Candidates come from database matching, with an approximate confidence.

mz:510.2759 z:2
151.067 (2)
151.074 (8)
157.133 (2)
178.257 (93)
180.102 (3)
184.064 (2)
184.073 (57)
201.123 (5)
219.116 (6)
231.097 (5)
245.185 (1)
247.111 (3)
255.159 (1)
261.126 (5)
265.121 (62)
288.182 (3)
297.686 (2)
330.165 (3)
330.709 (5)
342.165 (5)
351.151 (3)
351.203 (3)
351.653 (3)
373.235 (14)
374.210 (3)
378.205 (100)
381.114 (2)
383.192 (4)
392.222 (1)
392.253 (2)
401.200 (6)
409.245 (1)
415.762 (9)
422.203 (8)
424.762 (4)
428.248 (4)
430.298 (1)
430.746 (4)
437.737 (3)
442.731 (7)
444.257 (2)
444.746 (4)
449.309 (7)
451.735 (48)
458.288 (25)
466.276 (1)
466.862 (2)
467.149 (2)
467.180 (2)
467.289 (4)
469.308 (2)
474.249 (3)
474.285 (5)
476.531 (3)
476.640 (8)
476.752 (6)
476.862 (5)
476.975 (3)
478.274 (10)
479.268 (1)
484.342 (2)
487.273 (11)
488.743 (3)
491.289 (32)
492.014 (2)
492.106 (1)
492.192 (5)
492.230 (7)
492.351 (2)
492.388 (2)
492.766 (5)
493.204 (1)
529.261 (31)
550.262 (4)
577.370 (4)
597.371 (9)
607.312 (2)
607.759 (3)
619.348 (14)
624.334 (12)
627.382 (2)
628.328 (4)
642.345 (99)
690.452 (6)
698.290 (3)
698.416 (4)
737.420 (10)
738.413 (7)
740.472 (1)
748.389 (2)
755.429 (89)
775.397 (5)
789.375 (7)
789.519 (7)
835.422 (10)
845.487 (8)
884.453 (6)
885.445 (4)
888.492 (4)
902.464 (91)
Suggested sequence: ALSEQILM(ox)V
Posterior probability: 99%
Modifications: oxidation on M8 | Molecular formula: C44H78N10O15S | Calculated monoisotopic mass: 1018.5369 Da | Precursor mass error: +0.4 ppm | Share of listed intensity explained: 54% | Cleavages seen: 7 of 8 | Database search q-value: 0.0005 | Protein: Nuclear receptor-interacting protein 1 (NRIP1, P48552) | Position in protein: 745-753 | Neutral mass: 1018.537 Da
Peak identities: 157.133 (a(2)); 201.123 (y(2)-CH4SO); 247.111 (y(2)-H2O); 261.126 (int. LM(ox)); 265.121 (y(2)); 330.165 (int. LSE); 374.210 (int. ILM(ox)); 378.205 (y(3)); 383.192 (b(4)-H2O); 401.200 (b(4)); 478.274 (p-CH4SO++); 491.289 (y(4)); 529.261 (b(5)); 619.348 (y(5)); 624.334 (b(6)-H2O); 642.345 (b(6)); 737.420 (b(7)-H2O); 748.389 (y(6)); 755.429 (b(7)); 835.422 (y(7)); 884.453 (b(8)-H2O); 885.445 (b(8)-NH3); 902.464 (b(8))

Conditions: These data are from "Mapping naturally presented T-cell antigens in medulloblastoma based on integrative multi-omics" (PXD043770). Sample from Homo sapiens. Experimental condition: material: brain tumor tissue; clinical group: medulloblastoma; extract: HLA class I immunoprecipitation (W6/32). Sample preparation did not include digestion with a protease. Mass spectrometer Orbitrap Fusion Lumos, fragmentation CID.